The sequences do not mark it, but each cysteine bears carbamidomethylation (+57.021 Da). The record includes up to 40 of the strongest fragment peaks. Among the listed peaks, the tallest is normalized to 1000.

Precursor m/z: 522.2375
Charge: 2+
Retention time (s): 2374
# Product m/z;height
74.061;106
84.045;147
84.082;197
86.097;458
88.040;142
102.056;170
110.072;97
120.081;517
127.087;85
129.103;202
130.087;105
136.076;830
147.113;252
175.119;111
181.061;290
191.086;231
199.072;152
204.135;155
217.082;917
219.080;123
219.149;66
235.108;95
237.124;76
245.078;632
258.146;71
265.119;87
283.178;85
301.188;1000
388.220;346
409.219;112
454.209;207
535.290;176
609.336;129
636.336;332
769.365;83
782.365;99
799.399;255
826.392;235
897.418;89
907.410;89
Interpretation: DEYTFSPGK (very high)
Modified residues: none; Calculated mass: 1042.4607 Da; Error: -0.3 ppm; Intensity explained: 71%; Bonds covered: 7 of 8; Protein match: DNA topoisomerase 2-beta (TOP2B, Q02880); Precursor neutral mass: 1042.460 Da
Assigned peaks:
y1 147.113
y2 204.135
y3 301.188
y4 388.220
y5 535.290
y6 636.336
y7 799.399
b2 245.078
y1-H2O 129.103
y1-NH3 130.087
y3-H2O 283.178
a1 88.040
a2 217.082
internal FS 235.108
internal YT-CO 237.124
internal YT 265.119
T immonium 74.061
E-H2O immonium 84.045
K-NH3 immonium 84.082
E immonium 102.056
F immonium 120.081
Y immonium 136.076
Likely co-fragmented peptide: M(+15.99)AGCSLSFR, 2+, precursor 522.73. Ions: y1 175.119, b2 219.080, y3 409.219, y5 609.336, y6 769.365, y7 826.392

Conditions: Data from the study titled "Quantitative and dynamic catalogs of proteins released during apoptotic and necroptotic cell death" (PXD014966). Source organism: Homo sapiens. Digestion: trypsin. Fragmentation mode: HCD.